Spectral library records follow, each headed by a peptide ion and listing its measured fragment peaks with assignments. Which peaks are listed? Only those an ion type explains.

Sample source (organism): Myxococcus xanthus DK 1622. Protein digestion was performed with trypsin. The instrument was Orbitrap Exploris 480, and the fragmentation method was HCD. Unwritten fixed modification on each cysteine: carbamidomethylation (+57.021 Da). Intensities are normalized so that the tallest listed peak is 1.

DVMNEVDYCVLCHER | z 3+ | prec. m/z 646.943
(797.344 1.00) [y12^2+]
(714.336 0.98) [y5]
(1251.524 0.80) [y9]
(973.439 0.74) [y7]
(862.864 0.74) [y13^2+]
(626.265 0.70) [y9^2+]
(601.251 0.62) [y4]
(675.798 0.62) [y10^2+]
(813.404 0.56) [y6]
(1136.491 0.51) [y8]
(740.821 0.48) [y11^2+ M+1]
(375.134 0.47) [internal MNE]
(740.320 0.44) [y11^2+]
(568.752 0.42) [y8^2+]
(1350.603 0.28) [y10]
(343.163 0.27) [internal NEV]
(441.223 0.27) [y3]
Match probability: 0.99

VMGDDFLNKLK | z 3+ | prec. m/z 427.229
(590.806 1.00) [y10^2+]
(525.286 0.95) [y9^2+]
(260.197 0.87) [y2]
(615.422 0.57) [y5]
(1049.571 0.49) [y9]
(502.335 0.47) [y4]
(877.521 0.42) [y7]
(439.261 0.31) [y7^2+]
(762.491 0.29) [y6]
(288.083 0.28) [internal GDD]
(496.773 0.18) [y8^2+]
Match probability: 0.99